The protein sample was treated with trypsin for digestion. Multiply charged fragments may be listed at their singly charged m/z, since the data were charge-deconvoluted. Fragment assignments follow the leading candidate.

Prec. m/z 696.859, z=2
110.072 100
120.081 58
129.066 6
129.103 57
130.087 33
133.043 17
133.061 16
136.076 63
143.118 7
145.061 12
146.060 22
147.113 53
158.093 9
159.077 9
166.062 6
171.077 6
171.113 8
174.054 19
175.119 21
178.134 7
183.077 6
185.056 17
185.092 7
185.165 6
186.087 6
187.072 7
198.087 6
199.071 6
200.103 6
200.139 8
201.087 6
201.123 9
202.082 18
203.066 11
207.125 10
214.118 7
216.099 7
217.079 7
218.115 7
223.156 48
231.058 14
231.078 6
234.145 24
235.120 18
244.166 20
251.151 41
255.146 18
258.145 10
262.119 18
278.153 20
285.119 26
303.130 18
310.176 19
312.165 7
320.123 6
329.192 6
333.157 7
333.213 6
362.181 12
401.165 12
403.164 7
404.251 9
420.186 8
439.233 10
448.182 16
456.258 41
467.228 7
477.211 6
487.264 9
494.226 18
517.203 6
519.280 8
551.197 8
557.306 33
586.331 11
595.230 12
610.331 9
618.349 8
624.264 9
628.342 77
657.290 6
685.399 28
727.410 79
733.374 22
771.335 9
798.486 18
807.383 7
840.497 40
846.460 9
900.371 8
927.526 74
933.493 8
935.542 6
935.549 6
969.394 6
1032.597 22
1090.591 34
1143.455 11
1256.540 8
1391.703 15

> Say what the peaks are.
Imm-Y (136.076), b2 (145.061), y1-NH3 (158.093), y1 (175.119), internal GGT-H2O (198.087), b3 (202.082), internal GGT (216.099), y2-NH3 (255.146), b4-H2O (285.119), b4 (303.130), y4-NH3 (439.233), b5-H2O (448.182), y4 (456.258), y5 (557.306), y6-H2O (610.331), y6 (628.342), y7 (727.410), y8 (840.497), y9 (927.526), y10 (1090.591)

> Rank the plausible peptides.
* SGGTYSLVATPSPR [high, 99%]

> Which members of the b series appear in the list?
b2, b3 and b4.

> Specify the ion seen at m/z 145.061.
m/z 145.061 is assigned as b2, that is, the first 2 residues (SG), charge 1+.